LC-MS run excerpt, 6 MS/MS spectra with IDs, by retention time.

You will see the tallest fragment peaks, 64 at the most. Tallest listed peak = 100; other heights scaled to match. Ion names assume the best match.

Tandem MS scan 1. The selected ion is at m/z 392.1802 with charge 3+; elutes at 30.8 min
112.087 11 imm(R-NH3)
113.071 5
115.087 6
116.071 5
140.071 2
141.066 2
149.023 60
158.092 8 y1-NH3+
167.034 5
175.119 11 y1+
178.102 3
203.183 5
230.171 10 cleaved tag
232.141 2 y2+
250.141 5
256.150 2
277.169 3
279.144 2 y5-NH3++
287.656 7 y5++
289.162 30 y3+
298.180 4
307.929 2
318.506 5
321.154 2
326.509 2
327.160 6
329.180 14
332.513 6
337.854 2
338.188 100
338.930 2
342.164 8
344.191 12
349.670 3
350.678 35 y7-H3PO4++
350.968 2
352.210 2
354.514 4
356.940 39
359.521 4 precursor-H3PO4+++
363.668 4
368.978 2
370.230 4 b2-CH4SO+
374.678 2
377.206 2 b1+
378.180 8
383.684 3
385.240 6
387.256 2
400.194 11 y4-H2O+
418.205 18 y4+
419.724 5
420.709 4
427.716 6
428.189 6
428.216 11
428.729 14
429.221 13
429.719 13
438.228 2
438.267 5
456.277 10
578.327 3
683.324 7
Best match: [TMT6plex]-M[Oxidation]GS[Phospho]REGGR (confidence 99%)

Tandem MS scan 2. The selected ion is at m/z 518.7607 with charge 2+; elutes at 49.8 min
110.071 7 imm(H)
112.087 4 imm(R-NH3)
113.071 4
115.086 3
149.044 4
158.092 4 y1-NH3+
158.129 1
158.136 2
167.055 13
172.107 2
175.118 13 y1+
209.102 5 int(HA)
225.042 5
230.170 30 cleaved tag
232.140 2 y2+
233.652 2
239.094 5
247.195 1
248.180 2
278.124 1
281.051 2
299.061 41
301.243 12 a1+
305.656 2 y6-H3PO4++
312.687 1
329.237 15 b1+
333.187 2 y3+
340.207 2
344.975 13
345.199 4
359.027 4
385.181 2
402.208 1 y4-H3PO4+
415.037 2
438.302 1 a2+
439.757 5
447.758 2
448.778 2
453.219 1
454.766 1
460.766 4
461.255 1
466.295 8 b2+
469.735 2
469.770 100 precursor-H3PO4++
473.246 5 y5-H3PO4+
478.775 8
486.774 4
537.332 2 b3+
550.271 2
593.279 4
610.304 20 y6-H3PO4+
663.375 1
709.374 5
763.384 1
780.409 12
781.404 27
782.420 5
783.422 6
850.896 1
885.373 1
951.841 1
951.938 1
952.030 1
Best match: [TMT6plex]-VHAS[Phospho]TGR (confidence 99%)

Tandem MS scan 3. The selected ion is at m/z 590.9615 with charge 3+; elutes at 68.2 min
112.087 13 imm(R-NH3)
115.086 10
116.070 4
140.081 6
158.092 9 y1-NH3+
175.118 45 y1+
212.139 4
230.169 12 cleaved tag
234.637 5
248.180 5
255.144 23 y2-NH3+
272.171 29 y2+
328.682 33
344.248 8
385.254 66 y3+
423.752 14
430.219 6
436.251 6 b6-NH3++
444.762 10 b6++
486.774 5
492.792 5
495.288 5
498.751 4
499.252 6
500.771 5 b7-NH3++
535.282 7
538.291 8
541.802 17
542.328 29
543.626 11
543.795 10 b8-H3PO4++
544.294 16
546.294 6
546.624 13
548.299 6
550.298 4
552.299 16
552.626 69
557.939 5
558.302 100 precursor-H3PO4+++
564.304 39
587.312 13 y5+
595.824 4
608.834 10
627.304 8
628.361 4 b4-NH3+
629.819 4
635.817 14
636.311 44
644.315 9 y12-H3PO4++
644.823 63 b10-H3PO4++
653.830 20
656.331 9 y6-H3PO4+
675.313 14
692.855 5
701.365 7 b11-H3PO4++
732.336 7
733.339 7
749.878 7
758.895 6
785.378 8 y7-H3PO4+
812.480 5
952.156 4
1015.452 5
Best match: [TMT6plex]-RATSSRES[Phospho]SDLPR (confidence 90%)

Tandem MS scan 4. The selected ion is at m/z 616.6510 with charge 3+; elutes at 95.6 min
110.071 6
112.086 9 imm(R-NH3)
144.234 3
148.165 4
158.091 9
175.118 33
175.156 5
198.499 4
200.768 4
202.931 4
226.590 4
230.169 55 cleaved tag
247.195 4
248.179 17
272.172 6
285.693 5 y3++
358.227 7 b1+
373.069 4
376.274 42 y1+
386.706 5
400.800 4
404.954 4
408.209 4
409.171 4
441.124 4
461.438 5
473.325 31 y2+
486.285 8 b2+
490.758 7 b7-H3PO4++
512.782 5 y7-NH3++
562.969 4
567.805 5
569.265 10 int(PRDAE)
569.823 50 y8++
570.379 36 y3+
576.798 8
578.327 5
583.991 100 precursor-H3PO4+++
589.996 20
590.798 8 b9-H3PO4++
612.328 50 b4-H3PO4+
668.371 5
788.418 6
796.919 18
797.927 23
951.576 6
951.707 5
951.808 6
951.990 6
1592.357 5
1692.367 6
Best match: [TMT6plex]-QQGS[Phospho]PRDAEPPK[TMT6plex] (confidence 99%)

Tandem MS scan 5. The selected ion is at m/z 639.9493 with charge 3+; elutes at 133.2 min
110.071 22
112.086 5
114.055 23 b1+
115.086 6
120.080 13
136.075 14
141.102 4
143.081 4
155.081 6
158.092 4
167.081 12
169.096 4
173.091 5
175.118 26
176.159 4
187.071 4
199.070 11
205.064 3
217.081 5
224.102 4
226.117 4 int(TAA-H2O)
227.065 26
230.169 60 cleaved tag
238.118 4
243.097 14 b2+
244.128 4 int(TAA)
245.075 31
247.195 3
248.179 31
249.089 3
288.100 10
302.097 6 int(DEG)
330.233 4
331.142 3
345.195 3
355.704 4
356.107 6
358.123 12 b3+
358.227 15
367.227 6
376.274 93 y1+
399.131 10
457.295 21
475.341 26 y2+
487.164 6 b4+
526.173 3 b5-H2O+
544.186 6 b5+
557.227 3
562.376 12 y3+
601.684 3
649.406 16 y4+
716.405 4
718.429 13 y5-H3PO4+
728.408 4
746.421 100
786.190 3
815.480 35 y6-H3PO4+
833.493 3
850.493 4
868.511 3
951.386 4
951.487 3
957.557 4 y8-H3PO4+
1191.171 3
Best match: [Acetyl]-AEDEGM[Oxidation]TAAAPS[Phospho]SSVK[TMT6plex] (confidence 90%)

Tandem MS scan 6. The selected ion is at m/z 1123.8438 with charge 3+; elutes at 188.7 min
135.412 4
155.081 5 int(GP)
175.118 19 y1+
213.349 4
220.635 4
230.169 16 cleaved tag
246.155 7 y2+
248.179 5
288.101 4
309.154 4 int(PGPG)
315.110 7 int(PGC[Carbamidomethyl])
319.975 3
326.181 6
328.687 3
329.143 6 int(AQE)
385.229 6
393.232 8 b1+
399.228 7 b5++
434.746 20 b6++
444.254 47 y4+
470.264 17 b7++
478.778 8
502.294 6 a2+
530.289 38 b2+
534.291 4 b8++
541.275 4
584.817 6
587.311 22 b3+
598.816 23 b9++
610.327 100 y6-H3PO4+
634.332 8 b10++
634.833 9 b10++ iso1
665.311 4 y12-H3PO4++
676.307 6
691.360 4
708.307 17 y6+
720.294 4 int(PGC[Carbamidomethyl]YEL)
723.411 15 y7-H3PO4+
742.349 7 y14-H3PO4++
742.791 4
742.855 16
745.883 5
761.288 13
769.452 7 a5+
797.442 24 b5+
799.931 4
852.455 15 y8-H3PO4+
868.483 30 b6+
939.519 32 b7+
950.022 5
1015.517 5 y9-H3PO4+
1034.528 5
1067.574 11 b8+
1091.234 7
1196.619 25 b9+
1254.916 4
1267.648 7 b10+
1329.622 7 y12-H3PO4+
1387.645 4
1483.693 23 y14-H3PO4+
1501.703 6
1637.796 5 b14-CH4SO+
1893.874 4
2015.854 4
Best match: [TMT6plex]-YHGPLAAQEAM[Oxidation]GTESPGPGC[Carbamidomethyl]YELPS[Phospho]PTAR (confidence 98%)

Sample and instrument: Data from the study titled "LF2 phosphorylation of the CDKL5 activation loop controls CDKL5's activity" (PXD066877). Derived from Chlamydomonas reinhardtii. Sample details: method: TMT 6-plex, Q Exactive Plus. The protein sample was treated with trypsin for digestion. Fragmented using HCD.